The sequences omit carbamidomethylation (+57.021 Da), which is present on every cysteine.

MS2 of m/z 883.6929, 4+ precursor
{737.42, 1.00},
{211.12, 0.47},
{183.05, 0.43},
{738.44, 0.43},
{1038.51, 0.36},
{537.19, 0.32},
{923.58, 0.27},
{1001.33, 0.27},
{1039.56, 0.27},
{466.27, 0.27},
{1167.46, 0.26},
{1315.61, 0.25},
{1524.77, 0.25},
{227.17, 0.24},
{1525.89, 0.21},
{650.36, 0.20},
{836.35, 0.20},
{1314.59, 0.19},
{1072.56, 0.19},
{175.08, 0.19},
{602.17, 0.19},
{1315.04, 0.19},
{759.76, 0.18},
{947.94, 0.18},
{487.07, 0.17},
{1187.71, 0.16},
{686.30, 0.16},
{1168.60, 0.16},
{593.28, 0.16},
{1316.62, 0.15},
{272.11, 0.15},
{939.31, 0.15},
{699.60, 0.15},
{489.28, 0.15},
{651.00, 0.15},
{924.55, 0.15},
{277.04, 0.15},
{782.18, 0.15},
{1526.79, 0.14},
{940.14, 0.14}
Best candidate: SGSKDGKDLLALDAFSSDSIPLFEDSVSLAYQR
Estimated confidence: secure, 99%
Modified residues: none | Chemical formula: C155H243N39O55 | Calculated monoisotopic mass: 3530.7417 Da | Mass error: +0.2 ppm | Explained intensity: 59% | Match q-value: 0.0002 | Taxon: Homo sapiens | Order not fixed by the main ion series: S1-A11, S16-S19, P21-L22, Y31-Q32
Annotation:
{737.42, 1.00} [y6],
{211.12, 0.47} [?],
{183.05, 0.43} [?],
{738.44, 0.43} [y6 isotope],
{1038.51, 0.36} [y9],
{537.19, 0.32} [y4],
{923.58, 0.27} [y8],
{1001.33, 0.27} [?],
{1039.56, 0.27} [y9 isotope],
{466.27, 0.27} [y3],
{1167.46, 0.26} [y10],
{1315.61, 0.25} [?],
{1524.77, 0.25} [y13],
{227.17, 0.24} [?],
{1525.89, 0.21} [y13 isotope],
{650.36, 0.20} [y5],
{836.35, 0.20} [y7],
{1314.59, 0.19} [y11],
{1072.56, 0.19} [b11],
{175.08, 0.19} [y1],
{602.17, 0.19} [?],
{1315.04, 0.19} [?],
{759.76, 0.18} [b15^2],
{947.94, 0.18} [b19^2],
{487.07, 0.17} [?],
{1187.71, 0.16} [?],
{686.30, 0.16} [b14^2],
{1168.60, 0.16} [?],
{593.28, 0.16} [b12^2],
{1316.62, 0.15} [?],
{272.11, 0.15} [?],
{939.31, 0.15} [?],
{699.60, 0.15} [?],
{489.28, 0.15} [?],
{651.00, 0.15} [b13^2],
{924.55, 0.15} [y8 isotope],
{277.04, 0.15} [?],
{782.18, 0.15} [?],
{1526.79, 0.14} [?],
{940.14, 0.14} [?]

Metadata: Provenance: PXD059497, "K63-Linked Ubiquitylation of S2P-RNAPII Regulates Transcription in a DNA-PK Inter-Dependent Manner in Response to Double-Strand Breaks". The sample was obtained from Homo sapiens. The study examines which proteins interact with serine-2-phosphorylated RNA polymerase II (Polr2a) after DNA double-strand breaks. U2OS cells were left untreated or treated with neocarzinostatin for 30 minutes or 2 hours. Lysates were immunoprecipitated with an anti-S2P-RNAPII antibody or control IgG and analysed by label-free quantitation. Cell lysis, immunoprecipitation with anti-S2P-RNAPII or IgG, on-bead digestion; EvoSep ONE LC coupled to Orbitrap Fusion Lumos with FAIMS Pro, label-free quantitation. Sample conditions: strain: U2OS; material: cell lysate immunoprecipitate; treatment: neocarzinostatin; time: 2 h; antibody: S2P-RNAPII; extract: immunoprecipitation, on-bead digestion. Cleaved with trypsin. The measurements used Orbitrap Fusion Lumos as the mass spectrometer and HCD for fragmentation. MS2 resolution: low (0.5 m/z tolerance).